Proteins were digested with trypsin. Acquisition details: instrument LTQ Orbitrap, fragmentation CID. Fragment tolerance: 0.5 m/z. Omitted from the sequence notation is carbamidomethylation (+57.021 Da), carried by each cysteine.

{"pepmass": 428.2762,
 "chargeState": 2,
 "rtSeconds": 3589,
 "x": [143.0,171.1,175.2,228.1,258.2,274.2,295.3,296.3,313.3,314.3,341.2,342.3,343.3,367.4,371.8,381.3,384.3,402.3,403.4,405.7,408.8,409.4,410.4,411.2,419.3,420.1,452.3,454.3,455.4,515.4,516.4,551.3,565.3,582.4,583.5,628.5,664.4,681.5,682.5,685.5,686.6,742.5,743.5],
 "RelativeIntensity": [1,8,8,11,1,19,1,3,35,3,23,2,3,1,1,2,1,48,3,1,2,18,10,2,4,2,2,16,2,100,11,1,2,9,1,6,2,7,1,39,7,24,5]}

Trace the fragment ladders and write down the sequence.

Taking the precursor at m/z 428.2762 with its charge of 2+, we get a neutral mass of 854.538 Da.

Here is the y series, read from the C-terminus and starting from water plus a proton (19.018):
y1 175.2: +156.2 = R
y2 274.2: +99.0 = V
y3 402.3: +128.1 = K/Q
y4 515.4: +113.1 = L/I
y5 628.5: +113.1 = L/I
y6 685.5: +57.0 = G
y7 742.5: +57.0 = G
Intact peptide (MH+) less the final y ion: 113.0 = L/I

The b series is read from the N-terminus and starts from a proton (1.007):
b2 171.1: +170.1 = a gap that fits A + V, or G + L/I (order open)
b3 228.1: +57.0 = G
b4 341.2: +113.1 = L/I
b5 454.3: +113.1 = L/I
b6 582.4: +128.1 = K/Q
b7 681.5: +99.1 = V
Step from the last b ion to MH+ less water: 156.0 = R

The matching peptide is LGGLLQVR; 854.534 Da is its calculated mass. The steps do not tell L from I or K from Q, so the letters chosen there are not shown by the ladders.

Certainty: 0.99
Explained peaks: 171.1 is b(2) | 175.2 is y(1) | 228.1 is b(3) | 274.2 is y(2) | 313.3 is a(4) | 341.2 is b(4) | 343.3 is y(6)^2 | 402.3 is y(3) | 403.4 is y(3)+i | 419.3 is p-18^2 | 454.3 is b(5) | 455.4 is b(5)+i | 515.4 is y(4) | 516.4 is y(4)+i | 565.3 is b(6)-17 | 582.4 is b(6) | 583.5 is b(6)+i | 628.5 is y(5) | 664.4 is b(7)-17 | 681.5 is b(7) | 682.5 is b(7)+i | 685.5 is y(6) | 686.6 is y(6)+i | 742.5 is y(7) | 743.5 is y(7)+i